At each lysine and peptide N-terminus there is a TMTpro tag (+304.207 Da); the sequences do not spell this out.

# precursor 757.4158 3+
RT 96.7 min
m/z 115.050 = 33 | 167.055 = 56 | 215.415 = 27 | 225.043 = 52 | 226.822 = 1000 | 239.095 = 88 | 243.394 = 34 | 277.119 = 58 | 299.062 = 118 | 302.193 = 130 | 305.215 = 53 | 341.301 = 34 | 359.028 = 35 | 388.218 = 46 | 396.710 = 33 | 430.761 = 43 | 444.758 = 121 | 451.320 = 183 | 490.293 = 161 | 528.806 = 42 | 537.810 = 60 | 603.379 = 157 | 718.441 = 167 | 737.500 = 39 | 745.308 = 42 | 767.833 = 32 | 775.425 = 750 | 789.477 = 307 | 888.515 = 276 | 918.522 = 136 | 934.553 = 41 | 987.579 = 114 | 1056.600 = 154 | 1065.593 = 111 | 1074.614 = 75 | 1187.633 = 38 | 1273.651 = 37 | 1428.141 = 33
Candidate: NAIGDIVSMFEAN(-17.03)GLK
Estimated confidence: likely
Measured neutral mass: 2269.226 Da
Interpreted peaks: 277.119: internal-FE, 305.215: whole tag, 451.320: y1, 490.293: b2, 603.379: b3, 718.441: y4, 775.425: b5, 789.477: y5, 888.515: b6, 918.522: y6, 987.579: b7, 1056.600: b8-H2O, 1065.593: y7, 1074.614: b8, 1187.633: b9-H2O

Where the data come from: Proteins were cut into peptides with trypsin. Which instrument? Orbitrap Fusion Lumos.